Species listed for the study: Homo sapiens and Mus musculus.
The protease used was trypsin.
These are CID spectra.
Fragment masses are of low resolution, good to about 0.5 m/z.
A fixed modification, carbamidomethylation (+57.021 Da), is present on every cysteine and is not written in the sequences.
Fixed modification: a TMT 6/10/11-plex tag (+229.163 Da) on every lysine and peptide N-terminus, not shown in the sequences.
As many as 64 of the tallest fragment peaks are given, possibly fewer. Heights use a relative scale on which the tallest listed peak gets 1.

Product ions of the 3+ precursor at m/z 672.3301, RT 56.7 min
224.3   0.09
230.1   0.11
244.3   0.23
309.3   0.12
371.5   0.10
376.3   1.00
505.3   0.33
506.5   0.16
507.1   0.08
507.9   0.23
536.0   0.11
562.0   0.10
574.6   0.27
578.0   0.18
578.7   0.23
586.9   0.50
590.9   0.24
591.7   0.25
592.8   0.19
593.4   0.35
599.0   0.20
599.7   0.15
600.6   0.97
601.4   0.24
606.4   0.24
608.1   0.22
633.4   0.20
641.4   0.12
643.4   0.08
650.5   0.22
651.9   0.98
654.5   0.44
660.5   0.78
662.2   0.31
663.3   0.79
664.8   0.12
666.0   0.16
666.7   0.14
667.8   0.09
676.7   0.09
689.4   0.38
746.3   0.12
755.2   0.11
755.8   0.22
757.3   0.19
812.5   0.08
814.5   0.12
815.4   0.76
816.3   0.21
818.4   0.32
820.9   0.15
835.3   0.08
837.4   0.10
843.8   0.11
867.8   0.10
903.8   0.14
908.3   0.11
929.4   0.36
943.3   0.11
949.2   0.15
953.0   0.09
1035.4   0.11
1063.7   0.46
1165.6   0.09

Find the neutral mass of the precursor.
2013.968 Da, obtained as 3 × (m/z − 1.00728).

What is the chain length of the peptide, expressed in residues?
It contains 12 residues.

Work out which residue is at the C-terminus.
That is lysine (K).

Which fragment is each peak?
376.3 -> y1 +K, 505.3 -> y2 +E, 815.4 -> y4 +FY, 599.7 -> y7²⁺ +MNH, 689.4 -> b4, 818.4 -> b5 +E, 1063.7 -> b7 +MN, 600.6 -> b8²⁺ +H, 755.8 -> b10²⁺ +FY, 820.9 -> b11²⁺ +E, 650.5 -> y3-H2O, 666.7 -> prec-H2O³⁺, 816.3 -> y4 isotope

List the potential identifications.
NVMDEMNHFYEK
Confidence: 98%